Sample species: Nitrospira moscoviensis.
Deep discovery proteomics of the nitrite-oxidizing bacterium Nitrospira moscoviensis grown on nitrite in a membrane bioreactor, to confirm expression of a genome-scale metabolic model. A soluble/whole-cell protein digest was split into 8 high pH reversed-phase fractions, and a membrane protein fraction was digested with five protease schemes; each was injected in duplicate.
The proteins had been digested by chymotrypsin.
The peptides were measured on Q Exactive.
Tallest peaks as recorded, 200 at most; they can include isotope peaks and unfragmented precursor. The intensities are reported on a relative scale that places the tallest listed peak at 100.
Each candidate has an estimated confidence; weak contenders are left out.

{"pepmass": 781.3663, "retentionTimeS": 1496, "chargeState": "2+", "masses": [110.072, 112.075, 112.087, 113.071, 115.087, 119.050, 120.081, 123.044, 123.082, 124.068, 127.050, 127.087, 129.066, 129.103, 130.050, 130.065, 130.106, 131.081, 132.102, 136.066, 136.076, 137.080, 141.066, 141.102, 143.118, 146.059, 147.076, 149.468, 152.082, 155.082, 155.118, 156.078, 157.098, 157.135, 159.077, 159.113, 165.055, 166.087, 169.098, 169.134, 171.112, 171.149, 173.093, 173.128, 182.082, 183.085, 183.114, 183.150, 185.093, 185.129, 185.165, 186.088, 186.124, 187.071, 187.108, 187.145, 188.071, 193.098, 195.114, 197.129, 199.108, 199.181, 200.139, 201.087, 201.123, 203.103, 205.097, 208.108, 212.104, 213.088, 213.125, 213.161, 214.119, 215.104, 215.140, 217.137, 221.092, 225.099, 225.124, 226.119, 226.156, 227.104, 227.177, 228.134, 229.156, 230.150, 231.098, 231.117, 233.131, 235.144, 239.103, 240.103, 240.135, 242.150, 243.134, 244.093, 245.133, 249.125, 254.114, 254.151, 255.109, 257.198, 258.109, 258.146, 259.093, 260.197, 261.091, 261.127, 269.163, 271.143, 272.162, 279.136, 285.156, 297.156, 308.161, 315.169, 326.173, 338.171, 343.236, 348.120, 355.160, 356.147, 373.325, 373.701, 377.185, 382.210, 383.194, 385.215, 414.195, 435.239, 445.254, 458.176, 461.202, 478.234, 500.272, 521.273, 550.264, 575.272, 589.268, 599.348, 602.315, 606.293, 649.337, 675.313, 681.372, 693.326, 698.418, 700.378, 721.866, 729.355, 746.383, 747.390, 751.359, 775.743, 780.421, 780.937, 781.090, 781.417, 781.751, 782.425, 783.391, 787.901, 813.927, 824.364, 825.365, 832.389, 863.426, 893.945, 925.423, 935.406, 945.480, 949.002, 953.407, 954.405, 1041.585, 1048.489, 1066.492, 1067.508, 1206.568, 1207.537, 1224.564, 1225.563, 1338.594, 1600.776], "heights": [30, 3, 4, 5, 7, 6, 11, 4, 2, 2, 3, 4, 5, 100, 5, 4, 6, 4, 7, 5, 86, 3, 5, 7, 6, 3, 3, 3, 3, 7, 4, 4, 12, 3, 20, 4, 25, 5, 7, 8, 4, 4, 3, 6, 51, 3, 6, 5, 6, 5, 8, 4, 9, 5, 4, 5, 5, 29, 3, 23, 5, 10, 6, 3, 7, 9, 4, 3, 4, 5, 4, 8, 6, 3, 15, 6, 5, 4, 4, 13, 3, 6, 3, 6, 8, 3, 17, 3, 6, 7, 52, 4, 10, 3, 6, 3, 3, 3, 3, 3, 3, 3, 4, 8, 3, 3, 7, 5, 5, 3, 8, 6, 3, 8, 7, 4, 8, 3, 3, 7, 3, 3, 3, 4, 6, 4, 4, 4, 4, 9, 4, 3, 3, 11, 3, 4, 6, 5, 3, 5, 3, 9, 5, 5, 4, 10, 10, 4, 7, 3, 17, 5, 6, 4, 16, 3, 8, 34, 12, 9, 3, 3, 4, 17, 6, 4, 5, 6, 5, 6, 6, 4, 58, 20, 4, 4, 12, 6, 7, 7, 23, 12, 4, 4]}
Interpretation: KGYEQSMEITGVGY
Match confidence: 0.99
PTMs: none; Error: +3.2 ppm; Observed mass: 1560.718 Da; Order not fixed by the main ion series: K1-G2, Y3-E4, T10-G11
Fragment ions:
imm Y 136.076
imm Y 13C 137.080
b(2)-NH3 169.098
y(1) 182.082
y(1) 13C 183.085
b(2) 186.124
int GVG 214.119
y(2)-H2O 221.092
y(2) 239.103
int TGV-H2O 240.135
int ITG-H2O 254.151
int TGV 258.146
int ITG 272.162
int TGVG 315.169
y(3) 338.171
y(4)-H2O 377.185
b(4)-NH3 461.202
b(4) 478.234
b(10)-H2O²⁺ 575.272
b(5)-NH3 589.268
b(5) 606.293
b(6)-H2O 675.313
b(6) 693.326
b(7) 824.364
b(7) 13C 825.365
b(8)-H2O 935.406
b(8) 953.407
b(8) 13C 954.405
b(9)-H2O 1048.489
b(9) 1066.492
b(11)-NH3 1207.537
b(11) 1224.564
b(11) 13C 1225.563